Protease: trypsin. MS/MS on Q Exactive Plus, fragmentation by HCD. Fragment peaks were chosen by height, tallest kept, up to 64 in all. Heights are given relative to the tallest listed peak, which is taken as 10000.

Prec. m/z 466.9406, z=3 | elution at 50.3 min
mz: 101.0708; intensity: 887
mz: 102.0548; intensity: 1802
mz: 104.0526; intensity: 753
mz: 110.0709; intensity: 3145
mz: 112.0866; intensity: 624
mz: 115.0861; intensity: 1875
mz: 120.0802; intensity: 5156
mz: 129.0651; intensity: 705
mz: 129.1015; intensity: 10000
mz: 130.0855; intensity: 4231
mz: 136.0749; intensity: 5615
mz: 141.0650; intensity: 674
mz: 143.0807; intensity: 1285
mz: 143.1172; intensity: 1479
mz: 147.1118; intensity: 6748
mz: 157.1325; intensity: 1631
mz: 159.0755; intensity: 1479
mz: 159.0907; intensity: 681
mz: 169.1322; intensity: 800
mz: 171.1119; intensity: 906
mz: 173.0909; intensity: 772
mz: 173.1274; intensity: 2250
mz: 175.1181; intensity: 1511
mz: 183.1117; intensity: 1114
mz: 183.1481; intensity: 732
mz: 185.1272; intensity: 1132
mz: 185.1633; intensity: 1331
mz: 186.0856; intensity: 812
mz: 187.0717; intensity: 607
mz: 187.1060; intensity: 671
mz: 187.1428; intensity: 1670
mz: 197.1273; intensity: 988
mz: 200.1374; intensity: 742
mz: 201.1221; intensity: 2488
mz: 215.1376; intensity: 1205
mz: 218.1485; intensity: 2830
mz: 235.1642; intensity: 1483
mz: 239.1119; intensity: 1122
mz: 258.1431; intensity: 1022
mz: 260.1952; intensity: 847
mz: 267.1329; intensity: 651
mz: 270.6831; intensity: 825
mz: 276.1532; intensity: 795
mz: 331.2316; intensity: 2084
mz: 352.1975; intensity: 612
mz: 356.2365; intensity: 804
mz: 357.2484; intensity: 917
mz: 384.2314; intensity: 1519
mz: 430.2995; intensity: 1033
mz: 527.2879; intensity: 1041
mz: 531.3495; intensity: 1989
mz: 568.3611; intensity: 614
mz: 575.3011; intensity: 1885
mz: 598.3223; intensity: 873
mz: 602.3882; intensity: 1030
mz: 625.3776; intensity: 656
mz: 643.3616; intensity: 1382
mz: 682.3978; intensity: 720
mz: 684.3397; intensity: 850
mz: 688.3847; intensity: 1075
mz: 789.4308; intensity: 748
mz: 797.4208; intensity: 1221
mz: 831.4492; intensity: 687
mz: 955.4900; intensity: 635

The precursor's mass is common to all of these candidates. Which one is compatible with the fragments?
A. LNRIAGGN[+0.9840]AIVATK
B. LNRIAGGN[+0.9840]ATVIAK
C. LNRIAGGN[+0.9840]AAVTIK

B, namely LNRIAGGN[+0.9840]ATVIAK. Totals of matched b and y ions: 10 for A, 13 for B and 11 for C.

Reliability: 99%
Peaks accounted for:
Imm-R-NH3	112.0866
y1-H2O	129.1015
y1-NH3	130.0855
y1	147.1118
internal AGG	186.0856
a2	200.1374
y2-NH3	201.1221
y2	218.1485
y3	331.2316
a3	356.2365
b3	384.2314
y4	430.2995
y5	531.3495
b5	568.3611
y6	602.3882
b6	625.3776
y13^2+	643.3616
b7	682.3978
b8	797.4208
y9	831.4492